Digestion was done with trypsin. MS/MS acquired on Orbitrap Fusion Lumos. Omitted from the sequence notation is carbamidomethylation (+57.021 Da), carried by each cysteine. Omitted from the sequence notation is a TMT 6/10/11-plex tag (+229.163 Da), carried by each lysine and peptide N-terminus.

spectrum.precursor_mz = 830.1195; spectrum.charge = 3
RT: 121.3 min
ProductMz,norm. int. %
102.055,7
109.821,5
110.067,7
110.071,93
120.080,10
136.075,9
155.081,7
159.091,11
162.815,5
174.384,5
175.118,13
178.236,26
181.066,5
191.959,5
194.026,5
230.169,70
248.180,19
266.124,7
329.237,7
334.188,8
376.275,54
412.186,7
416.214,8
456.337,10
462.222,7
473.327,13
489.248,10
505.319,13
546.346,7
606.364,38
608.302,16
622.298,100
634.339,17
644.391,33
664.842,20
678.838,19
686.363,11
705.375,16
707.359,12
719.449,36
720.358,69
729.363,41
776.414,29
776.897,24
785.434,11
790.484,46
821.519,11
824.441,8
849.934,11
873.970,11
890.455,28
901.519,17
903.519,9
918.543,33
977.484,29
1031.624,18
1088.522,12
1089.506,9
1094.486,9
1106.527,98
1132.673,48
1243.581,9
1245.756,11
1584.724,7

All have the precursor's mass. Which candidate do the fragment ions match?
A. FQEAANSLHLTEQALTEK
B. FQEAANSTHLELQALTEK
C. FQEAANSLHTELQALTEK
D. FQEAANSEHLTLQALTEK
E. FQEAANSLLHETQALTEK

Which one? D, FQEAANSEHLTLQALTEK.

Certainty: very high
Fragment annotation: 102.055: immonium E, 110.071: immonium H, 120.080: immonium F, 230.169: intact tag, 376.275: y1, 505.319: y2, 606.364: y3, 622.298: b9++, 634.339: b3, 678.838: b10++, 705.375: b4, 719.449: y4, 720.358: b11-H2O++, 729.363: b11++, 776.414: b5, 776.897: b12-H2O++, 790.484: y5, 824.441: precursor-NH3+++, 849.934: b13++, 890.455: b6, 901.519: y6-NH3, 918.543: y6, 977.484: b7, 1031.624: y7, 1088.522: b8-H2O, 1089.506: b8-NH3, 1106.527: b8, 1132.673: y8, 1243.581: b9, 1245.756: y9